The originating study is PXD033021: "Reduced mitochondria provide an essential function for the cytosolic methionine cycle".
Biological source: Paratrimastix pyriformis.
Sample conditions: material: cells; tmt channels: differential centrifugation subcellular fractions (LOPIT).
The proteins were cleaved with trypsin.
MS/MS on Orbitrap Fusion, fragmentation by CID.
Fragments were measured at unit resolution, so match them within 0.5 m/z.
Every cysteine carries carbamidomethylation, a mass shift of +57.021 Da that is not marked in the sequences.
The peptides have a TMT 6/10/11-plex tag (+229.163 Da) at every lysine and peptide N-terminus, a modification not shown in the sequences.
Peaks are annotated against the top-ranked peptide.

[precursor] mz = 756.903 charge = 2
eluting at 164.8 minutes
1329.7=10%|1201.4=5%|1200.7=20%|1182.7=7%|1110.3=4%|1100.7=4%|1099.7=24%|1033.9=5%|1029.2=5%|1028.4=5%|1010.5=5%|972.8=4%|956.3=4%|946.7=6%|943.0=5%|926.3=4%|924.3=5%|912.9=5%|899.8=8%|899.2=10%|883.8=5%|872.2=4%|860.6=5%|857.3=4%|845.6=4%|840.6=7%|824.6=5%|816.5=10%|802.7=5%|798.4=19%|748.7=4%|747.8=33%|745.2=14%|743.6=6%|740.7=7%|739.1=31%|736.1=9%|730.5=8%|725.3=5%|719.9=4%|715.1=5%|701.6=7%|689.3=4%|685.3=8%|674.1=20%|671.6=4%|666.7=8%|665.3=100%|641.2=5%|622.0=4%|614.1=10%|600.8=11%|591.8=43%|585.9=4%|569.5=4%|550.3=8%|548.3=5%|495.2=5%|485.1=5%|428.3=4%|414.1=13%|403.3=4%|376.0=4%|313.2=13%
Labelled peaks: 313.2 y(2) +FM(ox), 414.1 y(3) +T, 485.1 y(4) +A, 614.1 y(5) +E, 715.1 y(6) +T, 899.2 y(8) +AI, 428.3 b(2) +VV, 685.3 b(4) +WA, 798.4 b(5) +I, 1028.4 b(7) +TE, 1099.7 b(8) +A, 1200.7 b(9) +T, 1010.5 b(7)-H2O, 1182.7 b(9)-H2O, 1329.7 b(10)-H2O, 747.8 parent-H2O++, 1100.7 b(8) 13C
Suggested sequence: VVWAITEATFM(ox) (confidence 0.99)
Mods: oxidation on M11
Elemental formula: C68[13C]4H110N13[15N]O19S
Intensity explained: 31%
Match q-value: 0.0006
From protein: Hydroxylamine reductase (PAPYR_8970, A0ABQ8U9F8)
Protein positions: 69-79
Neutral mass: 1511.791 Da
Cleavage: one end was not made by the enzyme
Residues whose order the peaks leave open: V1-V2, F10-M11